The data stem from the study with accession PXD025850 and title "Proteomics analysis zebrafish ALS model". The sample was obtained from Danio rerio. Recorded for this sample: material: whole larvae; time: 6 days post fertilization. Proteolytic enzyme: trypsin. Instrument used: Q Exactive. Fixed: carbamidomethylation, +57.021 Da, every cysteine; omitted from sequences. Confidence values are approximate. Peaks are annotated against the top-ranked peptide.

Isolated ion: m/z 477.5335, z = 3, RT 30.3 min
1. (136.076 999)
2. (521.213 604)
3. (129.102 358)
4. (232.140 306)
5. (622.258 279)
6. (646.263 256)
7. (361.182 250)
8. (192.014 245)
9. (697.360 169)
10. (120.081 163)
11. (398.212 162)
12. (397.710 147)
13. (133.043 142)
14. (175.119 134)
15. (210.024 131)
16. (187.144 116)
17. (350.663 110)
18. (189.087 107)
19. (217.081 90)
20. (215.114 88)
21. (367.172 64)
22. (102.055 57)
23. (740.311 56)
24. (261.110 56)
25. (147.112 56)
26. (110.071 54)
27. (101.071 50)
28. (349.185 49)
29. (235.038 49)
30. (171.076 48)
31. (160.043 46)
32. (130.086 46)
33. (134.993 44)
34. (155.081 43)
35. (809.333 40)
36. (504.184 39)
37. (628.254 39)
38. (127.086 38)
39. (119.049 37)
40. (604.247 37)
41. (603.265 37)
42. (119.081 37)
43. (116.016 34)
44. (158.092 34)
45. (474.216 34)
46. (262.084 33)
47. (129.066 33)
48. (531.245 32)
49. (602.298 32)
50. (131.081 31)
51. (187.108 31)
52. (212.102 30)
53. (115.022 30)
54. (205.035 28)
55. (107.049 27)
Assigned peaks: [(136.076, "imm Y"), (521.213, "y4"), (232.140, "y2"), (622.258, "y5"), (646.263, "b6"), (361.182, "y3"), (133.043, "imm C(cam)"), (175.119, "y1"), (189.087, "internal TD-CO"), (217.081, "internal TD"), (215.114, "y2-NH3"), (102.055, "imm E"), (261.110, "y4++"), (809.333, "b7"), (504.184, "y4-NH3"), (628.254, "b6-H2O"), (604.247, "y5-H2O"), (158.092, "y1-NH3"), (474.216, "b4"), (262.084, "internal TC"), (531.245, "b5")]
Proposed peptides:
1. KTDEGDYTCEGR [99%]
Monoisotopic mass: 1429.5780 Da
Precursor error: +0.5 ppm
Protein: Neural cell adhesion molecule 1a isoform X1 (ncam1a, A0AB32TEP5)
Organism: Danio rerio
Precursor neutral mass: 1429.579 Da
Residues the ladder does not order: K1-E4